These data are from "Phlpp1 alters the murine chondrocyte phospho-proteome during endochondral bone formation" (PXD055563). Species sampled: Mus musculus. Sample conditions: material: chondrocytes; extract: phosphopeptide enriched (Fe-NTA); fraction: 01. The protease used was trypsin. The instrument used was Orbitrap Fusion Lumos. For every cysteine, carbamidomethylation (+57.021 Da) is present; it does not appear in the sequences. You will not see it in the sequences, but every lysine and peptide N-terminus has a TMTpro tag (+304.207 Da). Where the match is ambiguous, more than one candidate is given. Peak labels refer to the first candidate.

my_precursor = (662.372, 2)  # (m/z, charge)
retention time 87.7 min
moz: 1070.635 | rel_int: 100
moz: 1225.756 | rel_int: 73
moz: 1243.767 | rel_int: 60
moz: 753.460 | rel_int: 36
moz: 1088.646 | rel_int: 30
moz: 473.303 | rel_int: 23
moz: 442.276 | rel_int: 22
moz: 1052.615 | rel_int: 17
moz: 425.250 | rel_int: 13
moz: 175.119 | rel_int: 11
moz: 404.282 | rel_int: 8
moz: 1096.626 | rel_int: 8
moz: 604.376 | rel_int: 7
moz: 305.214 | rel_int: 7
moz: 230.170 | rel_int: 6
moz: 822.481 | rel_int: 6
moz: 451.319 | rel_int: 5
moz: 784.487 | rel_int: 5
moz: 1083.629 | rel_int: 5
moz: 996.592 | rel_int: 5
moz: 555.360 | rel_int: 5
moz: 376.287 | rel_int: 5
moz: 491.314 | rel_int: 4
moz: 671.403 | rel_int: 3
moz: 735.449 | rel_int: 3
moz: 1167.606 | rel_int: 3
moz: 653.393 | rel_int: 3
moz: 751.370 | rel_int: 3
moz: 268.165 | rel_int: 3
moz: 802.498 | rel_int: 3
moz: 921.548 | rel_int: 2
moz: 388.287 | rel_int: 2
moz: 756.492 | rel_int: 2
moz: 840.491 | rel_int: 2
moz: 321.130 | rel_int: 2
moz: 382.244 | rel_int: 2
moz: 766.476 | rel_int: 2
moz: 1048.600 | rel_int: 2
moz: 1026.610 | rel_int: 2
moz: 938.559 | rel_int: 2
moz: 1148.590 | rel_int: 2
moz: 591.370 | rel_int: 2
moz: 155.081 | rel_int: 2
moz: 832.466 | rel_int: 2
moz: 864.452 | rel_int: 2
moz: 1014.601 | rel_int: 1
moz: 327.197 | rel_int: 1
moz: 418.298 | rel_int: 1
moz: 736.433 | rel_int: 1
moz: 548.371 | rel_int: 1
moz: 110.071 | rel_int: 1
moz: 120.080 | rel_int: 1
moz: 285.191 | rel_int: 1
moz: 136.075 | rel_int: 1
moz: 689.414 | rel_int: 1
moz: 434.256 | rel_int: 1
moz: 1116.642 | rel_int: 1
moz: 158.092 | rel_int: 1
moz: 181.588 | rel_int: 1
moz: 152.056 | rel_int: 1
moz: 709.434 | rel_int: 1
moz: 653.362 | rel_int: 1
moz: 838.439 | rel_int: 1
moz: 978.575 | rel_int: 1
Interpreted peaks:
175.119	y1
442.276	y4
555.360	y5
753.460	y7
404.282	b1
158.092	y1-17
425.250	y4-17
735.449	y7-18
736.433	y7-17
822.481	y8-98
473.303	b2-98
671.403	b4-98
751.370	b4-18
784.487	b5-98
864.452	b5-18
938.559	b7-98
376.287	a1
653.362	prec-18(2+)
268.165	LPG internal
305.214	cleaved tag
Sequence: VS(+79.97)PTLPGLR (99%)
Molecular formula: C50[13C]7H100N13[15N]2O18P | Intensity explained: 30% | Backbone bonds with an ion: 5 of 8 | Protein match: A kinase anchor protein 11 (Akap11, E9Q777) | Species: Mus musculus | Measured neutral mass: 1322.729 Da